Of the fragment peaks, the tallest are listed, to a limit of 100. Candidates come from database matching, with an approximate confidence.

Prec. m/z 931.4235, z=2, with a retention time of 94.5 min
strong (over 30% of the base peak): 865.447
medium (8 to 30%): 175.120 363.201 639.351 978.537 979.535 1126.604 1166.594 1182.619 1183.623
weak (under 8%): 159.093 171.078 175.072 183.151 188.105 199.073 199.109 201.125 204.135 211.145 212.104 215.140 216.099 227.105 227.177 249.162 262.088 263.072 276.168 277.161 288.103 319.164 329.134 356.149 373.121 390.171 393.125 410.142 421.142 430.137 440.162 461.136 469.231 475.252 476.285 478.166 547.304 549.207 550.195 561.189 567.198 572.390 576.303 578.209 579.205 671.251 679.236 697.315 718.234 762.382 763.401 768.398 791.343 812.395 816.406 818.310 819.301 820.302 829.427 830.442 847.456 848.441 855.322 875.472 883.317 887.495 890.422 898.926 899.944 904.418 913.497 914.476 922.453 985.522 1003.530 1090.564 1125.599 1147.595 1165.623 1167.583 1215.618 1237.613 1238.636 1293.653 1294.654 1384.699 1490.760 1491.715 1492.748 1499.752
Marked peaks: 175.120 y1 +R, 276.168 y2 +T, 363.201 y3 +S, 476.285 y4 +L, 639.351 y5 +Y, 768.398 y6 +E, 865.447 y7 +P, 978.537 y8 +I, 1125.599 y9 +F, 1182.619 y10 +G, 175.072 b2 +SS, 421.142 b4 +MD, 1293.653 y11-NH3, 288.103 b3-H2O, 390.171 PEY internal, 1126.604 y9 iso1, 1294.654 y11-NH3 iso1
Top hit: SSMDMQGFIPEYLSTR
Certainty: 99%
Could also be: none close
Modifications: none; Monoisotopic mass: 1860.8386 Da; Precursor error: -3.3 ppm; Intensity explained: 43%; Backbone bonds with an ion: 12 of 15; Order taken from the database: M3-D4, M5-Q6

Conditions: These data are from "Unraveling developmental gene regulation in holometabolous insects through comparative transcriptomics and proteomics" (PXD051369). Origin (species): Bombyx mori. Sample details: material: whole animal; time: pupa, day 3 post-pupation; stage: pupa. The protease used was trypsin. Peptides were fragmented with HCD and the spectra were recorded on Orbitrap Exploris 480.